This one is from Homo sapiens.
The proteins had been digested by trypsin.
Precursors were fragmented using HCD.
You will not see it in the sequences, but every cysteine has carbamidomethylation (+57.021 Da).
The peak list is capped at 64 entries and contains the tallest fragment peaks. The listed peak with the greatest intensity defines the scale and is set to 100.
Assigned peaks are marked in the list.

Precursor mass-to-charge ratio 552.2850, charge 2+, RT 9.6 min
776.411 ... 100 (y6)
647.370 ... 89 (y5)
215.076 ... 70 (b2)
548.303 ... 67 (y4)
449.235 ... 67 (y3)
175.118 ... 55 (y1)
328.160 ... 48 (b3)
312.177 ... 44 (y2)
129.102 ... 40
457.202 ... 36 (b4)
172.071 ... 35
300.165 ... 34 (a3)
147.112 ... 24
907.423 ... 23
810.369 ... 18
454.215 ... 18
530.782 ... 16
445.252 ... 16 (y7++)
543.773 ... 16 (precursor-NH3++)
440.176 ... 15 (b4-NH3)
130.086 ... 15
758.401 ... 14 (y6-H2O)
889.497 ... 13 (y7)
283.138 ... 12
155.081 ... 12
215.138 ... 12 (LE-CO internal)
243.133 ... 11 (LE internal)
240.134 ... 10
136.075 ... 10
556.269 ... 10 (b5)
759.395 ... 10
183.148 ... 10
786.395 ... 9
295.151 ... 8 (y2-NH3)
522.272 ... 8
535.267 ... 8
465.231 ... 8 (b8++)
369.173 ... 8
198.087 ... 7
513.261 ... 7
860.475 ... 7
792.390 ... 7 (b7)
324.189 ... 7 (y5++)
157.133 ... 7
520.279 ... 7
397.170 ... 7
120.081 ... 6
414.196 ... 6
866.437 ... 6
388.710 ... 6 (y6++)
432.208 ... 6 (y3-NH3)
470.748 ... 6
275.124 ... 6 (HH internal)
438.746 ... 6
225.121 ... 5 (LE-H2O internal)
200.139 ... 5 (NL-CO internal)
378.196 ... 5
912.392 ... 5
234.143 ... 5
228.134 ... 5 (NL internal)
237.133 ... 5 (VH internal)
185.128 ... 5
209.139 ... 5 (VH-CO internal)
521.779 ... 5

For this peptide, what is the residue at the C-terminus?
Arginine (R)

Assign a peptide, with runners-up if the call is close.
[+43.0058]-GNLEVVHHR [very strong, 99%]

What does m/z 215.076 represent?
m/z 215.076 is identified as b2, representing the first 2 residues (GN), charge 1+.

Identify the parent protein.
Elongator complex protein 1 (ELP1, O95163), residues 714 to 722.